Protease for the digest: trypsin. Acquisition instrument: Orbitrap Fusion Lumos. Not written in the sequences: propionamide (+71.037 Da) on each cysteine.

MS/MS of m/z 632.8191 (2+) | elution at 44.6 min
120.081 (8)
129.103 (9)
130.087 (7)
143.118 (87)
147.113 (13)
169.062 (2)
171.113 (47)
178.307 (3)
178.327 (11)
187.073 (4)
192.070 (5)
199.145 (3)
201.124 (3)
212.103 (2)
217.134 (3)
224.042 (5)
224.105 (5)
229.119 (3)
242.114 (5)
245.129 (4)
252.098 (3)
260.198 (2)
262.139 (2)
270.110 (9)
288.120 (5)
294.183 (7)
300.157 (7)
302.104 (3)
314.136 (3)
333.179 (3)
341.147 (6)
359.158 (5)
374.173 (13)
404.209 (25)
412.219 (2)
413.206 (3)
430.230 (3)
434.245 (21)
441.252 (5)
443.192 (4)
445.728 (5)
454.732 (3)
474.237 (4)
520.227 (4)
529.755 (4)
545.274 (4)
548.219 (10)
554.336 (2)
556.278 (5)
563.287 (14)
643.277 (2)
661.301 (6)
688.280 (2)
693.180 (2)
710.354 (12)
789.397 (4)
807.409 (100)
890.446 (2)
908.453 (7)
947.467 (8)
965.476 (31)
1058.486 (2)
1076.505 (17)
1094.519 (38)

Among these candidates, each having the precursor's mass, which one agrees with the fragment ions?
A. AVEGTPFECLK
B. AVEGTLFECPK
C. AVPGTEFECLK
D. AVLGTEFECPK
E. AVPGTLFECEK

A
Matching b and y ions: 13 for A, 9 for B, 7 for C, 3 for D and 3 for E.

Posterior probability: 0.99
Assignments: imm. F = 120.08; y1-H2O = 129.10; y1-NH3 = 130.09; a2 = 143.12; y1 = 147.11; internal EG-H2O = 169.06; b2 = 171.11; internal EG = 187.07; internal VE-CO = 201.12; internal PF-CO = 217.13; internal VE = 229.12; internal PF = 245.13; y2 = 260.20; internal EGT-H2O = 270.11; internal EGT = 288.12; b3 = 300.16; internal PFE = 374.17; y6^2+ = 404.21; y3 = 434.25; y7-H2O^2+ = 445.73; y7^2+ = 454.73; y8-H2O^2+ = 474.24; y4-H2O = 545.27; internal PFEC = 548.22; y4 = 563.29; internal PFECL = 661.30; y5 = 710.35; y6-H2O = 789.40; y6 = 807.41; y7-H2O = 890.45; y7 = 908.45; y8-H2O = 947.47; y8 = 965.48; y9-H2O = 1076.51; y9 = 1094.52